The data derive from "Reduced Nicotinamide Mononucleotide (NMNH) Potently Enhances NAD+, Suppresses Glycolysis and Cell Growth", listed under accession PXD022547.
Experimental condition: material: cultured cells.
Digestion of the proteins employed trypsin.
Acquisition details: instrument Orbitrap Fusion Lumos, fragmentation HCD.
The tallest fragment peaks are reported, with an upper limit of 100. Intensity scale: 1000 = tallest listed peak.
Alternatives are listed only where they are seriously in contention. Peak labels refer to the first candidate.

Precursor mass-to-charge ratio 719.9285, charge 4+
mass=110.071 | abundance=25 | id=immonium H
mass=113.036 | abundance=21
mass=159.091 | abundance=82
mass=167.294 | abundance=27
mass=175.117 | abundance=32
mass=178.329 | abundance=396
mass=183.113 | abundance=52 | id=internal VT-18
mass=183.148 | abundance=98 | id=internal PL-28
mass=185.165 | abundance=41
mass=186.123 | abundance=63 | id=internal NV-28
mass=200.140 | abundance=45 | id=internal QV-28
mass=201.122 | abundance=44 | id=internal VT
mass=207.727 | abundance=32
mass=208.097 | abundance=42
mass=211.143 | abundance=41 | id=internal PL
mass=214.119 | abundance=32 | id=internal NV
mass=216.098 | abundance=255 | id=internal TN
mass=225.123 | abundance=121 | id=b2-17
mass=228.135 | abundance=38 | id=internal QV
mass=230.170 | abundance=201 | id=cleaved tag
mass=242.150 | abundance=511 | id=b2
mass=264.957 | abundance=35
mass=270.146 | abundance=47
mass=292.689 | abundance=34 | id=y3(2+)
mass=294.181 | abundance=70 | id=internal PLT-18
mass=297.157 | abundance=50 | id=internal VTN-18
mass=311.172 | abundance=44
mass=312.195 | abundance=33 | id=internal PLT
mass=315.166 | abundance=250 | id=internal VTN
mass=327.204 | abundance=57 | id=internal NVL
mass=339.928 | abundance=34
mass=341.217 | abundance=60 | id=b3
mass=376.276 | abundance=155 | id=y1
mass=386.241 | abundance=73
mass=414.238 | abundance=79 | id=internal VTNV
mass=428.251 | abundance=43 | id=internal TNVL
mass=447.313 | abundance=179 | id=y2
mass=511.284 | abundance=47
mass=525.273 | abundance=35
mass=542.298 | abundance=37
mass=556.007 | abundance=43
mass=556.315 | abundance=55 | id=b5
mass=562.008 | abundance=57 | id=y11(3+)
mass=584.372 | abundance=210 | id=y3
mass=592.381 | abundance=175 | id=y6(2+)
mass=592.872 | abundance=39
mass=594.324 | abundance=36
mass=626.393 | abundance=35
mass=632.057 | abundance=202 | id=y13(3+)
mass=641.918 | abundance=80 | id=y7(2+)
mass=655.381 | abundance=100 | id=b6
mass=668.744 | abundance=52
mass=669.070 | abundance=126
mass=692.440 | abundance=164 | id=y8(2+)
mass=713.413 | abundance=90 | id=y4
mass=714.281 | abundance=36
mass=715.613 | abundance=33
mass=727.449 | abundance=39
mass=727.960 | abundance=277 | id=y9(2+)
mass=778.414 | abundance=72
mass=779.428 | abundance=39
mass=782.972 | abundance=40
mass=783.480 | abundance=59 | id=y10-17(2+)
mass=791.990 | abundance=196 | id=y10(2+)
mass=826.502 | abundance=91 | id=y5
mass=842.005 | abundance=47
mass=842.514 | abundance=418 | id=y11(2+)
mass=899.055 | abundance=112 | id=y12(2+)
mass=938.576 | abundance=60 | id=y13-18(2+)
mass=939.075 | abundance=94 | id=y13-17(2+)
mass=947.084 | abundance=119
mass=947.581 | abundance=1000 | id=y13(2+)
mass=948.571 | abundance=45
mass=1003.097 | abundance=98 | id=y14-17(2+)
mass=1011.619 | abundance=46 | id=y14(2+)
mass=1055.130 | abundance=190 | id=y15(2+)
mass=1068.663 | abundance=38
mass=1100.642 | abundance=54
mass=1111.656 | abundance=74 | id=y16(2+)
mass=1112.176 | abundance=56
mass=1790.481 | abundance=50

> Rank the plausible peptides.
LQVTNVLSQPLTQATVK[TMT6plex]LEHAK[TMT6plex]
Certainty: 99%
Also possible: none